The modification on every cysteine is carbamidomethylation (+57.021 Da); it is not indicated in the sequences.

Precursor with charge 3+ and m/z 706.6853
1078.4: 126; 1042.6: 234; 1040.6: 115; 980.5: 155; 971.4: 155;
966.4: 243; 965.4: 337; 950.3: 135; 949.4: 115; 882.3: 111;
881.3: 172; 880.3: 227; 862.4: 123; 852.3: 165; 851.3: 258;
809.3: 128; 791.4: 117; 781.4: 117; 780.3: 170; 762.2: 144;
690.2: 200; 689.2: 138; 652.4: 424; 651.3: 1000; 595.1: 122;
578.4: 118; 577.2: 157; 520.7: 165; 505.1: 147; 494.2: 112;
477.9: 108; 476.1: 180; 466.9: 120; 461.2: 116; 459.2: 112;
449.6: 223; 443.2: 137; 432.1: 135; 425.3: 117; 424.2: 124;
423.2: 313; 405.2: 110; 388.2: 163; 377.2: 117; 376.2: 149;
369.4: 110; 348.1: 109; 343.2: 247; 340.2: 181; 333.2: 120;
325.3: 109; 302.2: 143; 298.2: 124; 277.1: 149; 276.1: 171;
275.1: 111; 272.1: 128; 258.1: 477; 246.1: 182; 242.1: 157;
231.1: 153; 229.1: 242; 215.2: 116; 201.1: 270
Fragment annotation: 276.1 y2 +EK | 423.2 y3 +F | 651.3 y5 +PM | 780.3 y6 +E | 851.3 y7 +A | 965.4 y8 +N | 1078.4 y9 +L | 494.2 b4 | 595.1 b5 +T | 298.2 b5^2+ | 809.3 b7 +LT | 880.3 b8 +A | 1040.6 b9 +C | 520.7 b9^2+ | 258.1 y2-18 | 476.1 b4-18 | 791.4 b7-18 | 862.4 b8-18 | 405.2 b7^2+ or y3-18 | 577.2 b10^2+ or b5-18 | 424.2 y3 iso1 | 652.4 y5 iso1 | 852.3 y7 iso1 | 966.4 y8 iso1
Rank 1: KHDITLTACLNAEPMFEK, high
PTMs: only the fixed ones; Formula: C92H148N24O29S2; Calculated monoisotopic mass: 2117.0285 Da; Error: +2.6 ppm; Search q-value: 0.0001; Protein: Uncharacterized protein YqjN (yqjN, P54551); Location: 188-205; Measured neutral mass: 2117.034 Da

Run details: The specimen is from Bacillus subtilis subsp. subtilis NCIB 3610 = ATCC 6051 = DSM 10. Sample conditions: strain: NCIB 3610; material: pellicle biofilm cells; time: 32 h. Proteolysis: trypsin. Fragmented by HCD. Fragments were measured at unit resolution, so match them within 0.5 m/z.